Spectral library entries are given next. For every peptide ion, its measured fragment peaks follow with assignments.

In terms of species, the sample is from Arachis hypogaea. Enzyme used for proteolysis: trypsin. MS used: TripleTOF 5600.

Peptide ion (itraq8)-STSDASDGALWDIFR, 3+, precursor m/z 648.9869
130.068	301	?
136.078	884	?
138.038	931	?
140.053	341	?
141.101	549	?
143.101	339	?
147.111	293	?
159.092	999	immonium W
175.121	544	y1
199.109	272	?
201.183	981	?
203.186	453	?
215.125	362	?
219.193	589	?
221.192	361	?
227.102	338	?
229.117	303	?
255.086	498	?
259.096	591	?
272.170	361	?
302.130	247	?
304.225	202	?
305.206	406	?
305.221	248	?
322.197	272	?
342.129	247	?
362.227	202	?
374.229	274	?
392.245	299	b1
396.198	229	?
418.302	268	?
420.239	224	?
424.278	293	?
435.270	396	y3
451.304	523	?
451.319	818	?
452.268	203	?
452.285	251	?
453.277	270	?
532.326	230	?
550.289	362	y4
555.347	248	?
555.367	224	?
576.343	208	?
580.342	226	?
580.379	239	?
581.323	799	?
614.376	315	?
695.324	273	?
695.351	496	b4
695.371	226	?
736.375	226	y5
737.374	248	?
739.403	250	?
767.382	476	?
780.451	303	?
846.474	306	?
847.461	235	?
849.452	453	y6
880.468	339	?
949.490	254	?
959.555	216	?
977.514	297	y8
1096.494	262	b9
Confidence in the match: confident, 99%

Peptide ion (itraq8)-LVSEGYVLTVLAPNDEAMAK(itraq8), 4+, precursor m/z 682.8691
136.077	474	immonium Y
143.103	161	?
145.103	141	?
160.089	123	?
161.108	133	?
163.109	146	?
169.136	181	?
173.129	124	?
197.127	198	?
201.131	132	?
201.186	461	?
203.188	162	?
212.105	227	?
219.194	255	?
253.083	142	?
255.087	131	?
259.092	208	?
296.194	166	?
304.230	118	?
305.205	245	?
305.221	122	?
327.130	387	internal PND
344.155	130	?
383.155	264	?
385.166	131	?
418.289	313	?
418.304	380	b1
451.290	143	?
451.312	999	y1
451.329	375	?
452.278	132	?
477.263	265	?
517.362	340	b2
522.350	377	y2
527.206	183	internal PNDEA
550.395	131	?
564.395	169	?
565.367	125	?
576.318	191	?
653.396	227	y3
666.406	121	?
674.387	166	?
724.430	140	y4
738.410	143	?
752.414	137	?
785.490	182	?
790.455	594	?
790.459	142	b5
809.430	177	?
853.468	149	y5
893.564	159	?
912.490	142	?
925.544	169	?
932.542	226	?
940.480	206	?
953.493	246	?
953.519	443	b6
965.489	197	?
1052.573	339	?
1052.607	256	b7
1053.558	235	?
1180.600	145	?
1248.710	142	b9-H2O
1329.741	122	?
Confidence in the match: confident, 99%

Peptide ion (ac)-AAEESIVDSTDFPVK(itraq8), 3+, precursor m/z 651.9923
102.056	72	immonium E
103.055	40	?
141.097	38	?
143.103	58	?
145.105	61	?
147.110	47	?
157.097	64	a2
169.134	217	internal PV-CO
171.077	83	internal ST-H2O
173.094	54	internal AE-CO
173.129	143	internal SI-CO
175.071	40	internal DS-CO
184.061	39	?
185.093	465	b2
187.107	36	internal VD-CO
189.087	40	internal ST
197.129	55	internal PV
199.072	91	internal ES-H2O
201.089	535	internal AE
201.124	68	internal SI
201.183	202	?
203.068	64	internal DS
203.184	73	?
215.103	73	internal VD
215.123	49	?
217.084	84	internal ES
219.193	168	?
221.195	62	?
231.098	37	internal EE-CO
235.108	48	?
241.083	110	internal EE-H2O
259.094	131	internal EE
268.094	79	?
283.149	56	?
284.159	37	?
284.177	38	?
286.105	122	internal DST-H2O
286.141	44	a3
302.136	47	internal VDS
304.114	61	internal DST
305.210	46	?
310.103	105	?
312.154	67	?
314.136	410	b3
328.115	160	internal EES-H2O
330.132	136	internal AEE
346.126	39	internal EES
381.139	55	?
399.153	143	?
401.134	64	?
417.161	38	internal AEES
419.139	48	internal DSTD
429.245	35	?
443.176	135	b4
451.315	730	y1
494.187	39	?
512.198	303	b5-H2O
530.211	94	b5
550.383	340	y2
625.284	129	b6-H2O
647.436	999	y3
794.509	148	y4
909.512	40	?
909.547	38	y5
Confidence in the match: confident, 99%

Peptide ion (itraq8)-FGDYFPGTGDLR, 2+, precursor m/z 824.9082
136.077	140	immonium Y
143.100	51	?
143.111	54	?
145.106	50	?
147.112	54	?
159.099	101	?
163.111	62	?
175.122	97	y1
201.184	164	?
203.182	74	?
219.190	121	?
221.193	52	?
256.145	44	?
259.099	100	?
271.178	54	y2-NH3
288.207	426	y2
305.210	96	?
410.181	46	?
419.254	51	?
420.249	46	?
424.281	60	a1
434.243	42	?
451.270	46	?
451.313	117	?
452.274	169	b1
467.241	44	?
520.306	47	?
624.313	112	?
624.343	70	b3
626.333	43	?
667.371	51	?
679.427	43	?
698.359	42	y7-NH3
715.375	102	y7
732.429	92	?
747.392	43	?
767.382	50	?
787.372	50	?
862.445	50	y8
906.487	58	?
920.508	51	?
934.423	58	?
934.478	61	b5
965.403	53	?
1008.534	54	?
1025.478	77	?
1025.514	102	y9
1025.544	46	?
1032.554	74	?
1061.493	63	?
1197.507	43	?
1197.551	93	y11
1344.547	50	?
1344.606	147	?
1344.643	143	?
1344.675	62	?
1345.584	58	?
1361.660	96	b10
1430.652	62	?
1646.810	346	?
1646.905	81	?
1648.789	999	?
1648.984	54	?
1649.884	135	?
Confidence in the match: confident, 99%